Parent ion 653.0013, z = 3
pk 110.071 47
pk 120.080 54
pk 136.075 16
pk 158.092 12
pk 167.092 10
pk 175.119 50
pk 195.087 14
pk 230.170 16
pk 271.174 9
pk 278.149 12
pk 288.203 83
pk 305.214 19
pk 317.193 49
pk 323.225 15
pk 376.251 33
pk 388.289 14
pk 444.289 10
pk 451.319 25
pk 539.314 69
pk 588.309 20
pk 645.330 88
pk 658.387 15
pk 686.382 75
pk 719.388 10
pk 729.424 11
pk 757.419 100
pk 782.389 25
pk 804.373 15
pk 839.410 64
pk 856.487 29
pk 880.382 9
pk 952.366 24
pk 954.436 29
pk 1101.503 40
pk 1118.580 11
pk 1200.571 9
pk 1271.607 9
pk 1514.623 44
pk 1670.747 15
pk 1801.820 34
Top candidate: (tmtpro)-AYFAVFDGHGGVDAAR, probability 0.99
PTMs: a TMTpro tag on the N-terminus
Precursor mass error: +0.3 ppm
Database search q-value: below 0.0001
Source protein: Protein phosphatase 1F (Ppm1f, Q8CGA0)
Position in protein: 189-204
Measured neutral mass: 1955.982 Da
Fragment matches: 110.071 -> imm H | 120.080 -> imm F | 136.075 -> imm Y | 158.092 -> y1-NH3 | 167.092 -> internal-GH-CO | 175.119 -> y1 | 195.087 -> internal-GH | 305.214 -> intact tag | 317.193 -> y3 | 376.251 -> b1 | 539.314 -> b2 | 588.309 -> y6 | 645.330 -> y7 | 658.387 -> a3 | 686.382 -> b3 | 729.424 -> a4 | 757.419 -> b4 | 782.389 -> y8 | 839.410 -> y9 | 856.487 -> b5 | 954.436 -> y10 | 1101.503 -> y11 | 1118.580 -> b7 | 1200.571 -> y12 | 1271.607 -> y13

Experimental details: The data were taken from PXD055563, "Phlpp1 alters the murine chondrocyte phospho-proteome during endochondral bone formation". The origin of the sample is Mus musculus. The sample: material: chondrocytes; extract: total protein (unenriched); fraction: 09. Protease used: trypsin. Spectrometer: Orbitrap Fusion Lumos.